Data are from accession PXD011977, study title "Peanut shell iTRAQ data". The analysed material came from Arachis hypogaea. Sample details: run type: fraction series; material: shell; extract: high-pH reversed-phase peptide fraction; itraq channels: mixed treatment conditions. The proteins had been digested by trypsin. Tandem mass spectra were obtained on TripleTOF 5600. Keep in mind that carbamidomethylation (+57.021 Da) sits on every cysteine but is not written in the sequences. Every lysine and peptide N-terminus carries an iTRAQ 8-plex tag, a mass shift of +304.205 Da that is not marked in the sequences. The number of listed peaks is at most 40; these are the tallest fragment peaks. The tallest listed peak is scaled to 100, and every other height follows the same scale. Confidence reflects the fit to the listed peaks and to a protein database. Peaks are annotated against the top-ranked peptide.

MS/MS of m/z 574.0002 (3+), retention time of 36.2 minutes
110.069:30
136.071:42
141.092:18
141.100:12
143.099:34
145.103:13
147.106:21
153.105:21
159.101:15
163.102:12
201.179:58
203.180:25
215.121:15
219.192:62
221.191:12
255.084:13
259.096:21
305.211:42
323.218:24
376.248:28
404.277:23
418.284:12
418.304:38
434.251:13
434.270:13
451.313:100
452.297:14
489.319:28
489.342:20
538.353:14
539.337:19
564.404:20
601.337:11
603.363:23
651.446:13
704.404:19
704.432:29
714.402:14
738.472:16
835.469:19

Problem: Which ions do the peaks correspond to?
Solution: 418.304 [b1], 434.270 [y5-H2O 2+], 451.313 [y1], 489.342 [b2], 564.404 [y2], 651.446 [y3], 704.432 [b4], 738.472 [y4], 835.469 [b5]

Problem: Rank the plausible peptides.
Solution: LANTMFSSLK
Est. probability: 99%
Not ruled out: -